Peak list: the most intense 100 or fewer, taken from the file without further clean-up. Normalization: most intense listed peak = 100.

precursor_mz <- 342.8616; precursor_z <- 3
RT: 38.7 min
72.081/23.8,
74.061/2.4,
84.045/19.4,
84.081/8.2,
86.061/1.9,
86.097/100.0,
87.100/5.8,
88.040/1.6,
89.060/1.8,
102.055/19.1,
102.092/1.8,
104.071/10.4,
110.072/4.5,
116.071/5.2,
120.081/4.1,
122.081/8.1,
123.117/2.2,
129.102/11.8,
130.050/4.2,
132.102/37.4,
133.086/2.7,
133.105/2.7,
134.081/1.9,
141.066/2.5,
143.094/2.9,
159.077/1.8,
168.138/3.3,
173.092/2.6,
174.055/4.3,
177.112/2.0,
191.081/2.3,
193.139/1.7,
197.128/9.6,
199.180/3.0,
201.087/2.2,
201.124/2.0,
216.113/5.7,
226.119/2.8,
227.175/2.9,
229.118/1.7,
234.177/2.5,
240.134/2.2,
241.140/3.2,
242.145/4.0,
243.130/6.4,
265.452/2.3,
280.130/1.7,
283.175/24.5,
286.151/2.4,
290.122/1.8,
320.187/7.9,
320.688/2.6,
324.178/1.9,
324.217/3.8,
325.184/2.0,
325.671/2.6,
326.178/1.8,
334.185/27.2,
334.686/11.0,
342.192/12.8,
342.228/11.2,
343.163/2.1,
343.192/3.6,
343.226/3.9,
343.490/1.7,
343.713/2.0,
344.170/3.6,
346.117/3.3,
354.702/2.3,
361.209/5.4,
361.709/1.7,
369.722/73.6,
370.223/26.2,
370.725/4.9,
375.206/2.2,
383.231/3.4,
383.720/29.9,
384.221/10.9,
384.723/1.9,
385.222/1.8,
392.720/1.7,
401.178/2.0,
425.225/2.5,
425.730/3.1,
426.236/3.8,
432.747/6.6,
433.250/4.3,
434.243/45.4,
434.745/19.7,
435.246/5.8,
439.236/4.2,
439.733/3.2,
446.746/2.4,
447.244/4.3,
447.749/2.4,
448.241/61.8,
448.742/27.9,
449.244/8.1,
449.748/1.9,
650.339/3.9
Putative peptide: RERPQVEL
Reliability: firm
Chemical formula: C43H75N15O14 | Theoretical neutral mass: 1025.5618 Da | Error: +1.1 ppm | Cleavages seen: 4 of 7 | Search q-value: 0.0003 | Protein: Large ribosomal subunit protein mL40 (MRPL40, Q9NQ50) | Residues: 99-106 | Measured neutral mass: 1025.563 Da | Order not shown by the fragments: R1-E2, R3-Q5
Peak assignments: immonium V 72.081, immonium E-H2O 84.045, immonium L/I 86.097, immonium L/I isotope 87.100, immonium E 102.055, y1 132.102, y1 isotope 133.105, internal-VE-CO 201.124, internal-PQ 226.119, internal-VE 229.118, b2 286.151, b5-H2O++ 325.184, b5-NH3++ 325.671, b5++ 334.185, b5++ isotope 334.686, b6-NH3++ 375.206, b6++ 383.720, b6++ isotope 384.221, b6++ 2nd isotope 384.723, b6++ 3rd isotope 385.222, b3-NH3 425.225, b7-H2O++ 439.236, b7++ 448.241, b7++ isotope 448.742, b7++ 2nd isotope 449.244, b7++ 3rd isotope 449.748, b5-NH3 650.339

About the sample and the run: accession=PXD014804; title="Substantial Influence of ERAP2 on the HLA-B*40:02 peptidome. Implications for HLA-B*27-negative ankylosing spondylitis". The biological source of the sample is Homo sapiens. HLA class I peptides immunopurified from 1x10^9 cells with W6/32 antibody, eluted with 1% TFA, 5 kDa filtered; Reprosil C18-Aqua capillary column, 180 min 7-40% acetonitrile gradient, Q Exactive Plus data-dependent MS/MS. Sample conditions: strain: HMy2.C1R transfected with HLA-B*40:02; material: B lymphoblastoid cells; extract: HLA class I-bound peptides (W6/32 immunoaffinity, acid elution). No digest: the peptides were measured without adding a protease. The spectra were recorded with HCD fragmentation.